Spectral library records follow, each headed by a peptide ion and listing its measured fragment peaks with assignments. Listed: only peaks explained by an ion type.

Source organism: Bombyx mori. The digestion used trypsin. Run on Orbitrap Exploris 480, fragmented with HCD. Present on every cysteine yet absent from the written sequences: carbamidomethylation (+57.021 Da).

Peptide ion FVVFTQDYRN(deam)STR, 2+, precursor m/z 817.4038
158.092	4	y(1)-NH3
175.119	34	y(1)
219.149	44	a(2)
247.144	58	b(2)
276.166	6	y(2)
345.189	3	y(3)-H2O
346.214	19	b(3)
363.199	100	y(3)
399.199	42	y(6)^2
435.200	5	int(DYR)
460.214	10	y(4)-H2O
461.206	4	y(4)-NH3
478.226	31	y(4)
492.209	4	int(FTQD)
644.808	6	y(10)^2
694.336	8	y(11)^2
743.868	3	y(12)^2
779.379	5	y(6)-H2O
780.372	9	y(6)-NH3
797.393	18	y(6)
808.395	14	p-H2O^2
837.416	5	b(7)
895.394	7	y(7)-NH3
1023.443	6	y(8)-NH3
1124.497	17	y(9)-NH3
1156.583	9	b(9)
1271.598	77	b(10)
1370.638	11	y(11)-NH3
1459.678	4	b(12)
Certainty: very strong, 99%

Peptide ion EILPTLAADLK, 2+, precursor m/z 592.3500
129.102	16	y(1)-H2O
130.086	8	y(1)-NH3
147.113	19	y(1)
171.113	10	int(PT-CO)
181.098	7	int(PT-H2O)
199.109	13	int(PT)
215.139	100	a(2)
225.123	13	b(2)-H2O
243.134	55	b(2)
258.108	7	int(AAD)
260.197	26	y(2)
294.182	7	int(LPT-H2O)
312.192	9	int(LPT)
371.193	6	int(LAAD)
375.225	7	y(3)
383.230	9	int(PTLA)
414.746	24	y(8)^2
446.265	10	y(4)
517.299	16	y(5)
569.294	25	int(PTLAAD)
630.383	18	y(6)
731.432	22	y(7)
828.484	85	y(8)
941.569	13	y(9)
Certainty: very strong, 99%

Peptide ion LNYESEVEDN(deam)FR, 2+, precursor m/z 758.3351
175.119	10	y(1)
199.070	1	int(ES-H2O)
200.140	6	a(2)
211.108	11	b(2)-NH3
217.081	3	int(ES)
228.135	42	b(2)
250.119	7	int(NY-CO)
265.119	6	int(YE-CO)
278.115	5	int(NY)
293.114	7	int(YE)
305.160	2	y(2)-NH3
316.150	1	int(SEV)
322.188	100	y(2)
362.135	1	int(YES-H2O)
374.174	2	b(3)-NH3
380.148	2	int(YES)
391.201	9	b(3)
407.158	3	int(NYE)
419.205	4	y(3)-H2O
420.190	1	y(3)-NH3
437.215	17	y(3)
503.217	2	b(4)-NH3
520.242	1	b(4)
552.243	5	y(4)
590.251	1	b(5)-NH3
681.285	11	y(5)
780.355	12	y(6)
891.379	2	y(7)-H2O
909.398	7	y(7)
978.420	2	y(8)-H2O
996.430	32	y(8)
1107.462	4	y(9)-H2O
1125.472	18	y(9)
1288.536	17	y(10)
1402.581	3	y(11)
Certainty: very strong, 99%